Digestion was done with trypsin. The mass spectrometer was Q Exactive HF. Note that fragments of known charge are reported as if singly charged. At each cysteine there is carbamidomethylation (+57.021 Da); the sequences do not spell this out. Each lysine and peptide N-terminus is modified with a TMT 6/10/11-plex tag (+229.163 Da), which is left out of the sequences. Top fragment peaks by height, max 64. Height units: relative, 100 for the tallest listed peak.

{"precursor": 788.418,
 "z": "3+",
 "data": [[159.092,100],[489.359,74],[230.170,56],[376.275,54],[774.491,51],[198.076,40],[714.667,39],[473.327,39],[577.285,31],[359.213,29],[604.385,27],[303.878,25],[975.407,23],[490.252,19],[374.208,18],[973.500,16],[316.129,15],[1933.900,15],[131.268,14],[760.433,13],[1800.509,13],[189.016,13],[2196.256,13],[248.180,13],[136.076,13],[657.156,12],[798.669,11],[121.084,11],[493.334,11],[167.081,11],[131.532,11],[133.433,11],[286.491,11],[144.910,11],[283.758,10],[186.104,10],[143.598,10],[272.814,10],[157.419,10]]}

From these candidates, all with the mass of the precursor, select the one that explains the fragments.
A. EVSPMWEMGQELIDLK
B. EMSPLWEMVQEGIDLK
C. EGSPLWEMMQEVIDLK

Option: B; peptide: EMSPLWEMVQEGIDLK. Matches (b and y ions) = 4 for A, 8 for B and 4 for C.

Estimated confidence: 99%
Assigned peaks:
y_1: 376.275
y_2: 489.359
y_3: 604.385
y_5: 774.491
b_1: 359.213
b_2: 490.252
b_3: 577.285
b_6: 973.500
internal WE: 316.129
imm(W): 159.092
whole tag: 230.170